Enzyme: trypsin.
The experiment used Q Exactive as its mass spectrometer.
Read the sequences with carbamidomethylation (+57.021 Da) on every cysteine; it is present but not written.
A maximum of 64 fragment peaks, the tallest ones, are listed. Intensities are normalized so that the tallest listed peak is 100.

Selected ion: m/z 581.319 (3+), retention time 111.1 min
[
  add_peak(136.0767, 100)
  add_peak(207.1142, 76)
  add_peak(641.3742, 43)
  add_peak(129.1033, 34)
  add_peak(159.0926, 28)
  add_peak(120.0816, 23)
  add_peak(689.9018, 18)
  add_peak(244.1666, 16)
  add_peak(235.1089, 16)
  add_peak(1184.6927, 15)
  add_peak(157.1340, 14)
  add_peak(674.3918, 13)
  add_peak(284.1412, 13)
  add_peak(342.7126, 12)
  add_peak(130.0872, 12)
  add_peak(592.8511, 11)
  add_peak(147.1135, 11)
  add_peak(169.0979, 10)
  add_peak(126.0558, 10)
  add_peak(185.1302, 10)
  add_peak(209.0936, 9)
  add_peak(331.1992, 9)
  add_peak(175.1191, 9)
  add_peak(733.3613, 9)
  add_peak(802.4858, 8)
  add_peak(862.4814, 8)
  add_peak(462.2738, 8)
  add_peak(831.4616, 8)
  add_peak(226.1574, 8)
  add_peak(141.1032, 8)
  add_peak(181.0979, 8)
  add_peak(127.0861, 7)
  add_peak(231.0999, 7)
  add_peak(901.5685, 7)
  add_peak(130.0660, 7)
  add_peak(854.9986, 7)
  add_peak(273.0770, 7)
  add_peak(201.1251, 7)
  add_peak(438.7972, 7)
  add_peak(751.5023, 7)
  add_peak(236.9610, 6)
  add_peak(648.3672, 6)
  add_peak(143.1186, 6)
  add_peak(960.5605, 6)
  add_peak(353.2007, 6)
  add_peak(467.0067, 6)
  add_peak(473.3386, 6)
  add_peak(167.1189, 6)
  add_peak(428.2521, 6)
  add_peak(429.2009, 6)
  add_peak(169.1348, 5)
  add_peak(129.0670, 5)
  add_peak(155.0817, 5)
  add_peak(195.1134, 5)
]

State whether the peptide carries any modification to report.
None.

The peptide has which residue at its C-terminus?
The residue is lysine (K).

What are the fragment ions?
y1 +K 147.1135, y2 +P 244.1666, y3 +S 331.1992, y6 +PFV 674.3918, y7 +K 802.4858, y10 +PWV 1184.6927, y10^2+ 592.8511, y11^2+ +P 641.3742, y12^2+ +P 689.9018, b2 +AY 235.1089, y1-H2O 129.1033, y1-NH3 130.0872, y2-H2O 226.1574, a2 207.1142, int(PP-CO) 167.1189, int(PP) 195.1134, int(PW) 284.1412, Imm-F 120.0816, Imm-Y 136.0767, Imm-W 159.0926

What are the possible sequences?
AYEPPPWVKPFVSPK
Match confidence: near certain
Other possibilities: none

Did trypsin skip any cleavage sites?
Count: 0.

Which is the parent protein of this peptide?
Gag-Pol polyprotein (A0A240FAT1), residues 90 to 104 (shared; other genes: 11).

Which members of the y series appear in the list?
y1, y2, y3, y6, y7, y10, y11 and y12.

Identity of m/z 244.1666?
The peak at m/z 244.1666 comes from y2, that is, the last 2 residues (PK), charge 1+.